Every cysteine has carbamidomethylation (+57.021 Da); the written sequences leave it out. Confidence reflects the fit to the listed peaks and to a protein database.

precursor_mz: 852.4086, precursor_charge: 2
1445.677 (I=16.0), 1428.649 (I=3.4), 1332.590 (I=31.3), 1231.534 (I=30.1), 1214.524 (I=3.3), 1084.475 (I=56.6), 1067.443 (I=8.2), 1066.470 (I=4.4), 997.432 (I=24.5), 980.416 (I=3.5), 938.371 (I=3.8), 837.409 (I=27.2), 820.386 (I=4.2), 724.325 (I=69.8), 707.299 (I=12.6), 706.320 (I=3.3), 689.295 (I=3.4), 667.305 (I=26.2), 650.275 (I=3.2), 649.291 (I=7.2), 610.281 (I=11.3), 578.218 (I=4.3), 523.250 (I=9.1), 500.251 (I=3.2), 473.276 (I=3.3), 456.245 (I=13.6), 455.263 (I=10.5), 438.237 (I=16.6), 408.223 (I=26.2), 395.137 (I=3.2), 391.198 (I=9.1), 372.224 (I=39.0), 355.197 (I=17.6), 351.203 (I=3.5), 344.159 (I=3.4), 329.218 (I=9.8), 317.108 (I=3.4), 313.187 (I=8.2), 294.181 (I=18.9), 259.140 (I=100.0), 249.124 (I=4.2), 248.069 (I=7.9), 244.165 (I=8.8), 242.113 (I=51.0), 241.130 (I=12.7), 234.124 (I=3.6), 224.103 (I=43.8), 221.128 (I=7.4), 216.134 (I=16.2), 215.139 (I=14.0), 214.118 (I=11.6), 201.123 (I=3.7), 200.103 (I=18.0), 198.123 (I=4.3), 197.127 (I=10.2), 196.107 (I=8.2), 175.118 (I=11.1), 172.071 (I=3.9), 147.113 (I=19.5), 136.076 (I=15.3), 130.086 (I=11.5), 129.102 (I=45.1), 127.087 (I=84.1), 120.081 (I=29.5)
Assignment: [Carbamyl]-SKLTFSCLGGSDNFK, 98%
Mods: carbamylation on the N-terminus | Monoisotopic mass: 1702.7985 Da | Mass error: +2.4 ppm | Source protein: Prostaglandin E synthase 3 (PTGES3, Q15185) | Taxon: Homo sapiens | Residues the ladder does not order: S1-K2
Fragment assignments: [(259.140, "b2"), (724.325, "y7"), (1084.475, "y10"), (242.113, "b2-17"), (129.102, "y1-18"), (372.224, "b3"), (1332.590, "y12"), (1231.534, "y11"), (120.081, "imm(F)"), (837.409, "y8"), (408.223, "y3"), (667.305, "y6"), (997.432, "y9"), (147.113, "y1"), (294.181, "y2"), (355.197, "b3-17"), (1445.677, "y13"), (215.139, "internal-LT"), (456.245, "b4-17"), (241.130, "b2-18"), (707.299, "y7-17"), (130.086, "y1-17"), (610.281, "y5"), (455.263, "b4-18"), (197.127, "internal-LT-18"), (523.250, "y4"), (391.198, "y3-17"), (1067.443, "y10-17"), (248.069, "internal-SC"), (221.128, "internal-TF-28"), (649.291, "y6-18"), (1066.470, "y10-18"), (820.386, "y8-17"), (249.124, "internal-TF"), (980.416, "y9-17"), (317.108, "internal-SDN"), (1428.649, "y13-17"), (706.320, "y7-18"), (473.276, "b4"), (1214.524, "y11-17"), (395.137, "internal-FSC"), (650.275, "y6-17")]

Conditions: Derived from Homo sapiens. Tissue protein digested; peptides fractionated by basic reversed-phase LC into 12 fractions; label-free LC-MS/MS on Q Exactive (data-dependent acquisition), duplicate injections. Conditions of this sample: material: lung tissue; clinical group: lung squamous cell carcinoma tumor; method: label-free LC-MS/MS, Q Exactive, basic reversed-phase fractionation; fraction: bRPLC fraction 11. Proteolysis: trypsin. The spectra were recorded with HCD fragmentation.